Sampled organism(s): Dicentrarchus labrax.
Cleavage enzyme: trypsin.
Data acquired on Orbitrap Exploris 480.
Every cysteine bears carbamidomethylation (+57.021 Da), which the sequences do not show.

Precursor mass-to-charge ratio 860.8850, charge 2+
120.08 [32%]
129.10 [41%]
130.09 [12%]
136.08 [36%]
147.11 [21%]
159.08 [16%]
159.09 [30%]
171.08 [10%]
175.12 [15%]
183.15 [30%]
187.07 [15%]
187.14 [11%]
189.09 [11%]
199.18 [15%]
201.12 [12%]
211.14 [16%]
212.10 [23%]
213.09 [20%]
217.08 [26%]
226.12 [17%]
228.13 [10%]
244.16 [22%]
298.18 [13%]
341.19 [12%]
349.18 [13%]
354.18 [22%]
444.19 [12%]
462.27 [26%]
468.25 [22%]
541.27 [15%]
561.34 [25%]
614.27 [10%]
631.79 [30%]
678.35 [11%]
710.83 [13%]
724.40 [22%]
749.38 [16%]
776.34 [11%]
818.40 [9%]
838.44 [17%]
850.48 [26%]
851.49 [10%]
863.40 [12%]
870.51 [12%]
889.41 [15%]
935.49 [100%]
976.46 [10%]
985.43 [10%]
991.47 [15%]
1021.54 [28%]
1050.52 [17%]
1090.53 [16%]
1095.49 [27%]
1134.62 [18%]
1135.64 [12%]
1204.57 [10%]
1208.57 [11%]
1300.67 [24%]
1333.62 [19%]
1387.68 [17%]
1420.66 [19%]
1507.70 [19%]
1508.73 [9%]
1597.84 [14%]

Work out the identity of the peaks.
120.08 -> F immonium, 129.10 -> y1-18, 130.09 -> y1-17, 147.11 -> y1, 159.08 -> a2, 159.09 -> W immonium, 187.07 -> b2, 244.16 -> y2, 678.35 -> y6, 710.83 -> y12^2+, 749.38 -> y7, 1095.49 -> y9, 1208.57 -> y10, 1420.66 -> y12

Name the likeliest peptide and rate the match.
  DANPDICWAFASEPK | very high, 99%
Probable second peptide in the scan: TDLNFENLKGGDDLDPNYVLSSR, charge 3, m/z 861.42; its peaks: 175.12 -> y1, 217.08 -> b2, 349.18 -> y3, 462.27 -> y4, 561.34 -> y5, 724.40 -> y6, 838.44 -> y7, 935.49 -> y8, 1050.52 -> y9, 1507.70 -> y14